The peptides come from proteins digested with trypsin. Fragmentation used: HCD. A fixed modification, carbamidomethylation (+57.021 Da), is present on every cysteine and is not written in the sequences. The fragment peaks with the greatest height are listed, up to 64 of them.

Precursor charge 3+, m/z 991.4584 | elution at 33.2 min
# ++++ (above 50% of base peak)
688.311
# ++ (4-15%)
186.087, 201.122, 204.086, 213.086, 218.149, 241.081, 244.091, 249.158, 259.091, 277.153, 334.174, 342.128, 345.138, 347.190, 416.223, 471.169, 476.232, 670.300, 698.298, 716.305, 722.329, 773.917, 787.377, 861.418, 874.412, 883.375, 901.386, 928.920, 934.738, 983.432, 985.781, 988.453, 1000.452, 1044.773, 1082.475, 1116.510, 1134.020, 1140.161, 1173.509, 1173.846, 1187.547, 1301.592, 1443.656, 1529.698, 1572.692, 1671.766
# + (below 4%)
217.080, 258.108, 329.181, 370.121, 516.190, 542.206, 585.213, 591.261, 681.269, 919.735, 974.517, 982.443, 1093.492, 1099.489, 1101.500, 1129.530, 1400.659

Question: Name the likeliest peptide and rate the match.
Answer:
- QEEESLGQVTDQVEVNAQNSVPDEEAK - 99%

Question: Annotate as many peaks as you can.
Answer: 218.15 = y2, 347.19 = y3, 476.23 = y4, 591.26 = y5, 688.31 = y6, 787.38 = y7, 874.41 = y8, 988.45 = y9, 1116.51 = y10, 1187.55 = y11, 1301.59 = y12, 1400.66 = y13, 1529.70 = y14, 258.11 = b2, 516.19 = b4, 716.31 = b6, 901.39 = b8, 1000.45 = b9, 1101.50 = b10, 1443.66 = b13, 1572.69 = b14, 1671.77 = b15, 201.12 = y2-NH3, 329.18 = y3-H2O, 670.30 = y6-H2O, 1099.49 = y10-NH3, 241.08 = b2-NH3, 370.12 = b3-NH3, 585.21 = b5-H2O, 698.30 = b6-H2O, 883.38 = b8-H2O, 982.44 = b9-H2O, 983.43 = b9-NH3, 985.78 = parent-NH3+++, 186.09 = internal GQ, 213.09 = internal PD, 217.08 = internal ES, 244.09 = internal DQ, 259.09 = internal EE, 342.13 = internal PDE, 345.14 = internal TDQ, 471.17 = internal PDEE, 542.21 = internal PDEEA

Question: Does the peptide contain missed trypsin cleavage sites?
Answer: Missed sites: 0.

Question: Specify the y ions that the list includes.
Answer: y2, y3, y4, y5, y6, y7, y8, y9, y10, y11, y12, y13 and y14.

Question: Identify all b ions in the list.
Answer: b2, b4, b6, b8, b9, b10, b13, b14 and b15.

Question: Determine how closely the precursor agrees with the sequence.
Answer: Since the calculated m/z is 991.4583, the error works out to +0.1 ppm.